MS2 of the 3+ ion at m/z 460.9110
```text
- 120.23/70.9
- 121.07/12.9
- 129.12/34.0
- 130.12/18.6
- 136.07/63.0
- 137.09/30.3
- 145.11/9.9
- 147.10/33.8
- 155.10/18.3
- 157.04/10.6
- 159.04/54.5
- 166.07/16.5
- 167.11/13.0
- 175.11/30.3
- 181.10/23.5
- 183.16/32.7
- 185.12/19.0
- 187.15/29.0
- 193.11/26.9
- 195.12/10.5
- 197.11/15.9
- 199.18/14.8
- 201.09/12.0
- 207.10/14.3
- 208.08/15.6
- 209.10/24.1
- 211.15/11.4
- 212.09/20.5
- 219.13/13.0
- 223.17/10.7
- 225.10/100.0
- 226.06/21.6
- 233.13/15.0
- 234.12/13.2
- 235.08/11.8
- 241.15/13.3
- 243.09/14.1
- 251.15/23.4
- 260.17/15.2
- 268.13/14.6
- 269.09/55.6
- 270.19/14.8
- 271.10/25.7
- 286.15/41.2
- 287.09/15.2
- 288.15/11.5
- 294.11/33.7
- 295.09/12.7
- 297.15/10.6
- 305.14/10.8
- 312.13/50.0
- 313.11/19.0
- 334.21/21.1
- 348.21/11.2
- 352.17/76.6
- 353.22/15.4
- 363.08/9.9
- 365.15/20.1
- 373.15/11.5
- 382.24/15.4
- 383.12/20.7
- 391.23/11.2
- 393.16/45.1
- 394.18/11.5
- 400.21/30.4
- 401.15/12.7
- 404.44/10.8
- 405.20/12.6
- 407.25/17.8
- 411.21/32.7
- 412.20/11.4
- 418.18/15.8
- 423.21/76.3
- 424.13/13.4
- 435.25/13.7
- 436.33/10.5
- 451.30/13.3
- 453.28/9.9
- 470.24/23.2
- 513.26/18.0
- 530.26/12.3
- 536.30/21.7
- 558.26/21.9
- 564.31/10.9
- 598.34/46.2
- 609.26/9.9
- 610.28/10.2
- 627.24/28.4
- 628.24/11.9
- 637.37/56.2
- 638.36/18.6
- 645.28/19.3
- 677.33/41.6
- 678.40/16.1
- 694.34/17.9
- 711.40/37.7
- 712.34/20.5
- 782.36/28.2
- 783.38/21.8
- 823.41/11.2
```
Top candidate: SHSVFSVTIHMK(+8)
Probability: 99%
Modified residues: a heavy SILAC label on K12
Error: +0.0 ppm
Bonds covered: 10 of 11
Source protein: Kinesin-like protein KIF11 (KIF11, P52732)
Location: 235-246
Residues the ladder does not order: S1-H2
Identified fragments: b2 at 225.10, y3 at 423.21, F immonium at 120.23, y5 at 637.37, b3 at 312.13, b4-H2O at 393.16, y2 at 286.15, b3-H2O at 294.11, b4 at 411.21, b5 at 558.26, y4 at 536.30, b6 at 645.28, y5 13C at 638.36, y1 at 155.10, a2 at 197.11, y2-H2O at 268.13, b2-H2O at 207.10, y3 13C at 424.13, y3-H2O at 405.20, b4-H2O 13C at 394.18, y7 at 823.41

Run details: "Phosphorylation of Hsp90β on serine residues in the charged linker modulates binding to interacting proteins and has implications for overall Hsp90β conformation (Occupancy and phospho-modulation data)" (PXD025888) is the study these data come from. In terms of species, the sample is from Homo sapiens. Instrument for these spectra: Orbitrap Fusion. Fragment tolerance: 0.5 m/z.